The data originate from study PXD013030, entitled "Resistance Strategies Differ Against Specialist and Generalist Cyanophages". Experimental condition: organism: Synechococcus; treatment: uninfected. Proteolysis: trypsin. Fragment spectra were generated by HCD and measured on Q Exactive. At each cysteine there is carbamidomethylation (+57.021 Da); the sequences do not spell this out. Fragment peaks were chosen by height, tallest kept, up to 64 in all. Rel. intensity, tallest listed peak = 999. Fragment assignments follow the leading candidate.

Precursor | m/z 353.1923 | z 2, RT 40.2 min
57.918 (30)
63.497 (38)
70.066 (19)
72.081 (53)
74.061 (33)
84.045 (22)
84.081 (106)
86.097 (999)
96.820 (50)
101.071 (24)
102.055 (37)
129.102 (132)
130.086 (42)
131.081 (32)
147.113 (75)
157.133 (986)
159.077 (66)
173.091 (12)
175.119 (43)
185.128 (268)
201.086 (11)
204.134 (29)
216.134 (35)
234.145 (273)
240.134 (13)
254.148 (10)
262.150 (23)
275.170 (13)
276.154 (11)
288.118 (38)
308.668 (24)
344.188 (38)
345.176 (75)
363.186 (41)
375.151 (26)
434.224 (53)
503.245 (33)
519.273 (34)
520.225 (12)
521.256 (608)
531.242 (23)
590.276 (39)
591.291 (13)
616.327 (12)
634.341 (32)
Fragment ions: 147.113 (y1 +K); 234.145 (y2 +S); 363.186 (y3 +E); 434.224 (y4 +A); 521.256 (y5 +S); 634.341 (y6 +L); 185.128 (b2 +AL); 129.102 (y1-H2O); 130.086 (y1-NH3); 216.134 (y2-H2O); 345.176 (y3-H2O); 503.245 (y5-H2O); 616.327 (y6-H2O); 308.668 (y6-H2O(2+)); 254.148 (b3-H2O); 157.133 (a2); 344.188 (parent-H2O(2+)); 131.081 (internal SA-CO); 159.077 (internal SA); 173.091 (internal AE-CO); 201.086 (internal AE); 288.118 (internal SAE); 375.151 (internal SAES); 84.045 (immonium E-H2O); 84.081 (immonium K-NH3); 86.097 (immonium L/I); 102.055 (immonium E)
Proposed sequence: ALSAESK, high, 99%
Chemical formula: C29H52N8O12
Calculated mass: 704.3705 Da
Neutral mass: 704.370 Da
Residues whose order the peaks leave open: none